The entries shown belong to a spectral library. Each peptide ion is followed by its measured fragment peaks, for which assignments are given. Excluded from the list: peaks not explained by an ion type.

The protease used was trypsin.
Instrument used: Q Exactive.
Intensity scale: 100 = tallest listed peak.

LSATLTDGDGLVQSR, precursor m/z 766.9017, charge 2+
173.092 13 internal-AT
173.128 19 a2
175.119 56 y1
183.113 13 b2-18
187.144 15 internal-TL-28
197.128 15 internal-TL-18
201.123 28 b2
215.139 28 internal-TL
254.150 20 b3-18
355.197 26 b4-18
373.207 13 b4
390.210 12 y3
468.281 4 b5-18
489.278 10 y4
622.321 9 y12-18(2+)
659.382 54 y6
757.386 9 y7-17
757.888 10 p-18(2+)
774.411 22 y7
831.432 54 y8
929.434 8 y9-17
946.457 62 y9
1029.498 8 y10-18
1047.507 100 y10
1142.578 4 y11-18
1160.594 24 y11
1261.648 12 y12
How sure: confident, 98%